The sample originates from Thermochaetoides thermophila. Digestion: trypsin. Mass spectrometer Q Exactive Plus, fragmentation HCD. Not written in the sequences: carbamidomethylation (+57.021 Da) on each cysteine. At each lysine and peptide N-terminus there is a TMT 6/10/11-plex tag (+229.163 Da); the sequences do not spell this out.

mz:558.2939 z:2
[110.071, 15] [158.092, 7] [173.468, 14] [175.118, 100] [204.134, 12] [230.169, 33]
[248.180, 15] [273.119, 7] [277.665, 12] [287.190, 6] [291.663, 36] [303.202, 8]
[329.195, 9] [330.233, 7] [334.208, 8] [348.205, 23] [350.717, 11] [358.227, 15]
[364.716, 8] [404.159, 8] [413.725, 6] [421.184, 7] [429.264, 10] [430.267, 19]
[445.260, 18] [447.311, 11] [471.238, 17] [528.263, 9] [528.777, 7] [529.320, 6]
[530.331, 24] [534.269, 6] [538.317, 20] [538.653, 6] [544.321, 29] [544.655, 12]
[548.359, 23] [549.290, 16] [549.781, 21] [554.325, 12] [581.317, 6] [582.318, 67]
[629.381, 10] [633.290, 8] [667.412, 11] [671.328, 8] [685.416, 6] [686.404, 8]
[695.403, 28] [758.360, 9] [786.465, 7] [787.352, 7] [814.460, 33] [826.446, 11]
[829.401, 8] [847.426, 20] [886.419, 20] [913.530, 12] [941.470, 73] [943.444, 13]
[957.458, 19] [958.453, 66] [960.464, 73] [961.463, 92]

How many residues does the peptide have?
8 residues in total.

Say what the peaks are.
| m/z | ion |
|---|---|
| 175.118 | y1 +R |
| 421.184 | y3 +MD |
| 534.269 | y4 +I |
| 671.328 | y5 +H |
| 758.360 | y6 +S |
| 829.401 | y7 +A |
| 287.190 | b1 +G |
| 358.227 | b2 +A |
| 445.260 | b3 +S |
| 582.318 | b4 +H |
| 291.663 | b4++ |
| 695.403 | b5 +I |
| 348.205 | b5++ |
| 826.446 | b6 +M |
| 413.725 | b6++ |
| 941.470 | b7 +D |
| 471.238 | b7++ |
| 158.092 | y1-NH3 |
| 273.119 | y2-NH3 |
| 404.159 | y3-NH3 |
| 330.233 | a2 |
| 554.325 | a4 |
| 667.412 | a5 |
| 549.290 | p-H2O++ |
| 549.781 | p-NH3++ |
| 110.071 | imm H |
| 230.169 | tag ion |

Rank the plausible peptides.
GASHIMDR
Estimated confidence: 99%

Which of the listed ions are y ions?
y1, y3, y4, y5, y6 and y7.